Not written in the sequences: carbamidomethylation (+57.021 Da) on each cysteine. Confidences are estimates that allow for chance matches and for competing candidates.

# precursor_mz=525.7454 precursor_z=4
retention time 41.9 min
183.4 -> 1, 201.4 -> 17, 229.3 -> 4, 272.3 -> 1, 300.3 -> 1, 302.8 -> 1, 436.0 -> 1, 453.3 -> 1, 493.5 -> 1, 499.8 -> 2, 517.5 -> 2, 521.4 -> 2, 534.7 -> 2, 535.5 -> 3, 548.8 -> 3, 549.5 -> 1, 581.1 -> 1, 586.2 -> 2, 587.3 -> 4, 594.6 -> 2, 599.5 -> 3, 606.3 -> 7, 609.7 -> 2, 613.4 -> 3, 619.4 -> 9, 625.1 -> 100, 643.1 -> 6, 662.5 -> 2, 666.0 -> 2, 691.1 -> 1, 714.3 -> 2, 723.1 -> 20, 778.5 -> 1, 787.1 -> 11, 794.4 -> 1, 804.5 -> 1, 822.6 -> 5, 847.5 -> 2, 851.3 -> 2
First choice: DLGGNAKCSEYTAEICRR
Probability correct: 0.99
Modifications: only the fixed ones | Chemical formula: C84H138N28O31S2 | Calculated mass: 2098.9524 Da | Share of listed intensity explained: 21% | Bond coverage: 5 of 17 | Source protein: Isocitrate dehydrogenase [NAD] subunit, mitochondrial (IDH3A, A0A6J0T351) | Species: Pogona vitticeps | Measured neutral mass: 2098.952 Da
Peaks accounted for:
183.4 -> 1 [?], 201.4 -> 17 [?], 229.3 -> 4 [?], 272.3 -> 1 [?], 300.3 -> 1 [?], 302.8 -> 1 [?], 436.0 -> 1 [?], 453.3 -> 1 [?], 493.5 -> 1 [?], 499.8 -> 2 [?], 517.5 -> 2 [?], 521.4 -> 2 [?], 534.7 -> 2 [y8++], 535.5 -> 3 [?], 548.8 -> 3 [y13+++], 549.5 -> 1 [?], 581.1 -> 1 [?], 586.2 -> 2 [?], 587.3 -> 4 [y4-NH3], 594.6 -> 2 [?], 599.5 -> 3 [y9++], 606.3 -> 7 [?], 609.7 -> 2 [?], 613.4 -> 3 [?], 619.4 -> 9 [?], 625.1 -> 100 [?], 643.1 -> 6 [?], 662.5 -> 2 [?], 666.0 -> 2 [?], 691.1 -> 1 [?], 714.3 -> 2 [?], 723.1 -> 20 [y11++], 778.5 -> 1 [?], 787.1 -> 11 [y12++], 794.4 -> 1 [?], 804.5 -> 1 [?], 822.6 -> 5 [y13++], 847.5 -> 2 [?], 851.3 -> 2 [?]

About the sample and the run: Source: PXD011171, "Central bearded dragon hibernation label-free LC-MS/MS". This sample is of Pogona vitticeps origin. Peptides were produced with trypsin as the protease. MS/MS acquired on Orbitrap Fusion Lumos. The fragment scans are low resolution (about ±0.5 m/z).